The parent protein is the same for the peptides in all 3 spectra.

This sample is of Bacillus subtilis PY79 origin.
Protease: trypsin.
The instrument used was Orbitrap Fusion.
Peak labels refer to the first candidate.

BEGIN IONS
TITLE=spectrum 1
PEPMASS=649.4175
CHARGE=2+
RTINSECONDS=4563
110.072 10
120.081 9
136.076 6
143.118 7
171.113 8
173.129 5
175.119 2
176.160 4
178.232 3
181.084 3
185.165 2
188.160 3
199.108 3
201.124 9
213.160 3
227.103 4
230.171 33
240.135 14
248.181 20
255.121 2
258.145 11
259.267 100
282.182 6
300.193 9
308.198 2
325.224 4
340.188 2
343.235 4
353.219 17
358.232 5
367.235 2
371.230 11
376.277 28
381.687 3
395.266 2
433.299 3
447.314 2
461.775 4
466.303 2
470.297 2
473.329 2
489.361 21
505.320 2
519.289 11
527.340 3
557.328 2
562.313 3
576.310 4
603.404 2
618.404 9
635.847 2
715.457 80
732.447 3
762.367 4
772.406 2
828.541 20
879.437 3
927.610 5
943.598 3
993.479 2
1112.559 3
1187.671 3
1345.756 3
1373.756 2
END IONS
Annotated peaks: 376.277 [y1 +K[+229.1629]] | 489.361 [y2 +L] | 618.404 [y3 +E] | 715.457 [y4 +P] | 828.541 [y5 +L] | 927.610 [y6 +V] | 171.113 [b2 +AV] | 258.145 [b3 +S] | 371.230 [b4 +L] | 470.297 [b5 +V] | 240.135 [b3-H2O] | 353.219 [b4-H2O] | 143.118 [a2] | 343.235 [a4] | 173.129 [internal-SL-CO] | 185.165 [internal-LV-CO] | 199.108 [internal-PE-CO] | 201.124 [internal-SL] | 213.160 [internal-LV] | 227.103 [internal-PE] | 282.182 [internal-VSL-H2O] | 300.193 [internal-VSL] | 340.188 [internal-LPE] | 230.171 [whole tag]
Peptide call: AVSLVLPELK[+229.1629]
Probability: 0.99

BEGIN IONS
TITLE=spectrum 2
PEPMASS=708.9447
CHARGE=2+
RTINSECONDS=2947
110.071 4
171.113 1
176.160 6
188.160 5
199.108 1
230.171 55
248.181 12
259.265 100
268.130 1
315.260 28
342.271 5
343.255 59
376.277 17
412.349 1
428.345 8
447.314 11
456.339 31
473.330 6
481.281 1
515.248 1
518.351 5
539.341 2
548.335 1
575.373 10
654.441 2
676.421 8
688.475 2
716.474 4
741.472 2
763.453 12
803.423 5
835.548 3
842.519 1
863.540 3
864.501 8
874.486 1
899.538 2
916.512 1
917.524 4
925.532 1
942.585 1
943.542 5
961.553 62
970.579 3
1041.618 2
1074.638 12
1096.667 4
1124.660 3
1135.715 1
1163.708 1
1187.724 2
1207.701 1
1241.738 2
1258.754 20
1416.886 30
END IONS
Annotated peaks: 376.277 [y1 +K[+229.1629]] | 447.314 [y2 +A] | 518.351 [y3 +A] | 575.373 [y4 +G] | 676.421 [y5 +T] | 763.453 [y6 +S] | 864.501 [y7 +T] | 961.553 [y8 +P] | 481.281 [y8++] | 1074.638 [y9 +I] | 343.255 [b1 +[+229.1629]-I] | 456.339 [b2 +I] | 654.441 [b4 +PT] | 741.472 [b5 +S] | 842.519 [b6 +T] | 899.538 [b7 +G] | 970.579 [b8 +A] | 1041.618 [b9 +A] | 943.542 [y8-H2O] | 315.260 [a1] | 428.345 [a2] | 942.585 [a8] | 1416.886 [precursor] | 171.113 [internal-PT-CO] | 199.108 [internal-PT] | 515.248 [internal-PTSTGA] | 230.171 [whole tag]
Peptide call: [+229.1629]-IIPTSTGAAK[+229.1629]
Probability: 0.99

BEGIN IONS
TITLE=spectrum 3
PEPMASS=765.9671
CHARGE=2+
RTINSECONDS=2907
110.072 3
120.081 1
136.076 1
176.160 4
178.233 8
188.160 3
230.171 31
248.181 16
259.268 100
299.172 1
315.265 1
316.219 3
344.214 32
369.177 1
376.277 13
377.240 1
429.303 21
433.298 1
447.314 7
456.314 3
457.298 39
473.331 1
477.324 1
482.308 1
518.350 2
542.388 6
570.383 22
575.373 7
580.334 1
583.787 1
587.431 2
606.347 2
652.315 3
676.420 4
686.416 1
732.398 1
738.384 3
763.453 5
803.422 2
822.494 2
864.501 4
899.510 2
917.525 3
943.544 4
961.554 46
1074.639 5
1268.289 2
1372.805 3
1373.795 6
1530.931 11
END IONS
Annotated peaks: 376.277 [y1 +K[+229.1629]] | 447.314 [y2 +A] | 518.350 [y3 +A] | 575.373 [y4 +G] | 676.420 [y5 +T] | 763.453 [y6 +S] | 864.501 [y7 +T] | 961.554 [y8 +P] | 1074.639 [y9 +I] | 344.214 [b1 +[+229.1629]-N] | 457.298 [b2 +I] | 570.383 [b3 +I] | 943.544 [y8-H2O] | 316.219 [a1] | 429.303 [a2] | 542.388 [a3] | 1530.931 [precursor] | 230.171 [whole tag]
Peptide call: [+229.1629]-NIIPTSTGAAK[+229.1629]
Probability: 0.99

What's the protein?
Glyceraldehyde-3-phosphate dehydrogenase 1 (gapA, P09124).

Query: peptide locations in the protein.
NIIPTSTGAAK (204-214), IIPTSTGAAK (205-214), AVSLVLPELK (215-224).

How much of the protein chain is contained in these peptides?
6% (21 of 335 residues).